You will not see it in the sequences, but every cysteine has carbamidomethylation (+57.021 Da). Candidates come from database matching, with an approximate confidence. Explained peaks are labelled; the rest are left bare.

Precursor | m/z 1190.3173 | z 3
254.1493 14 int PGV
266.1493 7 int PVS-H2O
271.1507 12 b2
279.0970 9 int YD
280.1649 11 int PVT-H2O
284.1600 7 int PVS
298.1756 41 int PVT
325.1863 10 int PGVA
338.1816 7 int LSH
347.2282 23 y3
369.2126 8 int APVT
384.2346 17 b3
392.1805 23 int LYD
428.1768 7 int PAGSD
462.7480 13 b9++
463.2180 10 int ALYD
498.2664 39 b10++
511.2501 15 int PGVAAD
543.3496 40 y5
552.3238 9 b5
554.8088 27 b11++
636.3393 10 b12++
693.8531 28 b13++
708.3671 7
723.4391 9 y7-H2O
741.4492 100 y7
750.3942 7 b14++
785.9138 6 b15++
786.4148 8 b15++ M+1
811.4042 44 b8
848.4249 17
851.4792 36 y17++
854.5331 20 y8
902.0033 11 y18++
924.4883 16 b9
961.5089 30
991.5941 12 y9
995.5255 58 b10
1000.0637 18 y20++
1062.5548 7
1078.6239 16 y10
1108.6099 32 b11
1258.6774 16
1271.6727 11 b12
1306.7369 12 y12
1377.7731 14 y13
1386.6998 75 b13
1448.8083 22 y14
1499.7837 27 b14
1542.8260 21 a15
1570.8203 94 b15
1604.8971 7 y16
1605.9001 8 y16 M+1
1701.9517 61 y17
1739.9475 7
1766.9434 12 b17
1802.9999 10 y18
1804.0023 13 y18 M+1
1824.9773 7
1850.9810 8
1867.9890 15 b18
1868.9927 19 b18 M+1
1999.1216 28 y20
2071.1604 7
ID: NRLPAGSDLALYDIAPVTPGVAADLSHIPTPVSIK
Match probability: 99%
Could also be: nothing close
PTMs: none
Formula: C161H262N42O49
Monoisotopic mass: 3567.9301 Da
Explained intensity: 92%
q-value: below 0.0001
Taxon: Aliivibrio salmonicida
Neutral mass: 3567.930 Da
Order not fixed by the main ion series: N1-R2, P4-A5, G6-D8, P16-V17, G20-V21, D24-L25, P29-T30, P31-V32, S33-K35

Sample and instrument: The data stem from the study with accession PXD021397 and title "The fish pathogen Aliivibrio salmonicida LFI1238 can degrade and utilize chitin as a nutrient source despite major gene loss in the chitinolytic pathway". The origin of the sample is Aliivibrio salmonicida LFI1238. The digest was prepared with trypsin. How were the spectra acquired? On Q Exactive, using HCD.